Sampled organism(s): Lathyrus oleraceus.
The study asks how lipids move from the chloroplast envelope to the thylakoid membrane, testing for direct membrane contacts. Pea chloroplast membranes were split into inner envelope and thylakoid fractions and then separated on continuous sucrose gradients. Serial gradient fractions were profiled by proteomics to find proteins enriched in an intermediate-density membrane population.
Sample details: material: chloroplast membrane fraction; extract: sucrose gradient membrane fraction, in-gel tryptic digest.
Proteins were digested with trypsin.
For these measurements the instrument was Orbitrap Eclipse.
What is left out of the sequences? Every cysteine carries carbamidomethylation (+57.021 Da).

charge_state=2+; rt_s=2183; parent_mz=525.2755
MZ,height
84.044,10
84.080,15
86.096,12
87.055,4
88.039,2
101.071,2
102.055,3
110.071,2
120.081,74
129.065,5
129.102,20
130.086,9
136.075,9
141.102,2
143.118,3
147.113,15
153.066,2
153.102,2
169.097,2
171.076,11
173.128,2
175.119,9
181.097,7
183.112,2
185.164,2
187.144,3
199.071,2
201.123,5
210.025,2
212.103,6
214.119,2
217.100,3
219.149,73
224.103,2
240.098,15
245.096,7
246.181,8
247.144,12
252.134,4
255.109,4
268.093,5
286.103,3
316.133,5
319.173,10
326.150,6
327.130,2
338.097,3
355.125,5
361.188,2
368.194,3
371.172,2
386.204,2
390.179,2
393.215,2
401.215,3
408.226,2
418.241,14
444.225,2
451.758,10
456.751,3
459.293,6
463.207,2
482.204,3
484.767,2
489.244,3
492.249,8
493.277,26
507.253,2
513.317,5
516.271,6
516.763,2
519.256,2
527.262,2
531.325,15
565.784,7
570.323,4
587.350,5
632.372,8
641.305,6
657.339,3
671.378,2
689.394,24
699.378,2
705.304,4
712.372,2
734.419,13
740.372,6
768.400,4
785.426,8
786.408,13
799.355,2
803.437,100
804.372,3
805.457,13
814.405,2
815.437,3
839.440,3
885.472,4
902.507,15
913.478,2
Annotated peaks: 147.113 y1; 246.181 y2; 459.293 y4; 587.350 y5; 734.419 y6; 805.457 y7; 902.507 y8; 451.758 y8^2; 245.096 b2; 316.133 b3; 705.304 b6; 804.372 b7; 129.102 y1-H2O; 130.086 y1-NH3; 570.323 y5-NH3; 181.097 b2-CH4SO; 252.134 b3-CH4SO; 527.262 b5-CH4SO; 641.305 b6-CH4SO; 740.372 b7-CH4SO; 839.440 b8-CH4SO; 217.100 a2; 493.277 parent-CH4SO^2; 516.271 parent-H2O^2; 516.763 parent-NH3^2; 390.179 internal FQN; 444.225 internal PAFQ; 489.244 internal FQNV; 657.339 internal PAFQNV; 84.044 imm. Q-NH3; 84.080 imm. K-NH3; 87.055 imm. N; 101.071 imm. Q; 120.081 imm. F
Candidates: {"M[Oxidation]PAFQNVVK": 0.99}
Calculated monoisotopic mass: 1048.5376 Da
Matched intensity: 40%
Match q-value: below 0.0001
Protein: Protein EXECUTER 1, chloroplastic (KIW84_072602, A0A9D4VMR1)
Protein's organism: Pisum sativum
Stretches of unproven order: none
Probable second peptide in the scan: FVNGTIVGSR (2+, m/z 525.29): 175.119 y1; 247.144 b2; 319.173 y3; 361.188 b3; 418.241 y4; 519.256 b5; 531.325 y5; 632.372 y6; 689.394 y7; 803.437 y8